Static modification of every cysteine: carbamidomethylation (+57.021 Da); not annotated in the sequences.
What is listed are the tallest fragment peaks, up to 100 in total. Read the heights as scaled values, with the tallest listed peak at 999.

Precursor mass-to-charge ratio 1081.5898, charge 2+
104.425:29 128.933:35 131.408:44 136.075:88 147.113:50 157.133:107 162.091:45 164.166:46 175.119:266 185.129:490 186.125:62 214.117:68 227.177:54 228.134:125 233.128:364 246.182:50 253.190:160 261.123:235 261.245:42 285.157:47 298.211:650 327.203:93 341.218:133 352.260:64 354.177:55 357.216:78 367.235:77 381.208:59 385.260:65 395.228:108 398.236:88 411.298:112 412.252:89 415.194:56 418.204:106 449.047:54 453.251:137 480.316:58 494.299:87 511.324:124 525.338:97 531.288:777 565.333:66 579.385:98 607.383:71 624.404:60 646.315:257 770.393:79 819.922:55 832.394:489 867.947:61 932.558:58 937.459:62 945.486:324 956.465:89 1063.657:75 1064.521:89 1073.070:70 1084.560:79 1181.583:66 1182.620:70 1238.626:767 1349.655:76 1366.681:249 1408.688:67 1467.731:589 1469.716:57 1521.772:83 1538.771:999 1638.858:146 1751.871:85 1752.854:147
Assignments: {"1538.771": "y13", "531.288": "y4", "1238.626": "y10", "298.211": "b3", "1467.731": "y12", "185.129": "b2", "832.394": "y6", "945.486": "y7", "175.119": "y1", "646.315": "y5", "1366.681": "y11", "341.218": "internal LLN", "228.134": "internal LN", "411.298": "b4", "157.133": "a2", "418.204": "y3", "525.338": "b5", "327.203": "internal LNV", "1064.521": "y8-H2O", "1751.871": "y15", "1349.655": "y11-NH3", "607.383": "b6-NH3", "1073.070": "p-NH3++", "214.117": "internal NV", "186.125": "internal NV-CO", "624.404": "b6", "415.194": "internal LWD", "227.177": "internal LL", "285.157": "internal NVA"}
Candidate: LALLNVATQGVHLWDLQDR
Posterior probability: 99%
Modifications: none | Monoisotopic mass: 2161.1644 Da | Cleavages seen: 14 of 18 | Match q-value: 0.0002 | Order taken from the database: L1-A2, G10-H12, Q17-D18

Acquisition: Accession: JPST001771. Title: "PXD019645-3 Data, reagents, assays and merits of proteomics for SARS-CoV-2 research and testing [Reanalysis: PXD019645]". Sample conditions: material: cells. The peptides result from digestion with trypsin. What were the spectra measured on? Orbitrap Fusion Lumos.